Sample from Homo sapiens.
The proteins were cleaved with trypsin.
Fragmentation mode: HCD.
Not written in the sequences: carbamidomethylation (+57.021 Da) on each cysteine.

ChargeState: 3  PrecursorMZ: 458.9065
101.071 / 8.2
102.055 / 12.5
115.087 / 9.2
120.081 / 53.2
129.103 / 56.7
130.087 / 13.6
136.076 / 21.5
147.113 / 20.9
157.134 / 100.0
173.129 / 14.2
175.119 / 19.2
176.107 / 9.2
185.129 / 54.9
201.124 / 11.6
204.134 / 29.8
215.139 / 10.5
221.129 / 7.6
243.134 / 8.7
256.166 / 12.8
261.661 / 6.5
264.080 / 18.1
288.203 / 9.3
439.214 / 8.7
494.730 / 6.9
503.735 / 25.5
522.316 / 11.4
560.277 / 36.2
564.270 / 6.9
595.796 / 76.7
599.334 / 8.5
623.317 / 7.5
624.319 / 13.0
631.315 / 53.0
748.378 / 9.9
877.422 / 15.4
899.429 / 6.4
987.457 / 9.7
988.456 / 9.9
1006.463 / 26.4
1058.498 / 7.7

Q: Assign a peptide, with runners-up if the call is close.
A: LAALEEQRMEGK (confidence 99%)

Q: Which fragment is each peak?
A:
* 101.071 = imm. Q
* 102.055 = imm. E
* 129.103 = y1-H2O+
* 130.087 = y1-NH3+
* 147.113 = y1+
* 157.134 = a2+
* 185.129 = b2+
* 204.134 = y2+
* 215.139 = internal LE-CO
* 243.134 = internal LE
* 256.166 = b3+
* 439.214 = y7++
* 494.730 = y8-H2O++
* 503.735 = y8++
* 560.277 = y9++
* 595.796 = y10++
* 631.315 = y11++
* 748.378 = y6+
* 877.422 = y7+
* 988.456 = y8-H2O+
* 1006.463 = y8+

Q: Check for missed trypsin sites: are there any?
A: Count: 1. Location: after R8.

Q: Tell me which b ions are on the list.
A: b2 and b3.

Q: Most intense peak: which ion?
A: Peak at m/z 157.134, assigned a2+: the first 2 residues (LA), charge 1+, minus CO.

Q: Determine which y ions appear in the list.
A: y1, y2, y6, y7, y8, y9, y10 and y11.